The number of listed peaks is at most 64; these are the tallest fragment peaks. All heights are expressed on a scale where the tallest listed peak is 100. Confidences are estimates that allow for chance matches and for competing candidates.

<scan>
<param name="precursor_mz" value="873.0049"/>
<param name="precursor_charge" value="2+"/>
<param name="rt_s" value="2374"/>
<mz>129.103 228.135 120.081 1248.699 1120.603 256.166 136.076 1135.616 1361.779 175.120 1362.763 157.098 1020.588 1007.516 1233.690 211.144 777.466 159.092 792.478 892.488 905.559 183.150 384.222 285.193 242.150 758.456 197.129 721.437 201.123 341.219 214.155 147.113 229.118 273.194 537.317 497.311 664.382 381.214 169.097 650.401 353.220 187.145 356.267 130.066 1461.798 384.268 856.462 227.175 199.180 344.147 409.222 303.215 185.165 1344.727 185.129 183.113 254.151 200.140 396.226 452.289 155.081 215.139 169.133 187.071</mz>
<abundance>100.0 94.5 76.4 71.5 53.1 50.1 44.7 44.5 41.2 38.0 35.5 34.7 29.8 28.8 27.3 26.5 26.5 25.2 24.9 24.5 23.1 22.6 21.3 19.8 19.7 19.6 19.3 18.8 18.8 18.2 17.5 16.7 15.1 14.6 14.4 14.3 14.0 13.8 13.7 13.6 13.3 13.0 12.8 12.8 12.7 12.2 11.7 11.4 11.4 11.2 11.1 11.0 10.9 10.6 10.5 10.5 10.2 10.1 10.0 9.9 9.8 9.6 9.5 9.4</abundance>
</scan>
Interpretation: no confident match
Measured neutral mass: 1743.995 Da

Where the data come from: The analysed material came from Nitrospira moscoviensis. Experimental condition: strain: M-1; genome: NZ_CP011801.1; material: cells; medium: NOB mineral salts medium with nitrite; setting: membrane bioreactor, steady state; extract: membrane protein fraction (DDM solubilised). The protease here was trypsin. The mass spectrometer used for acquisition was Q Exactive.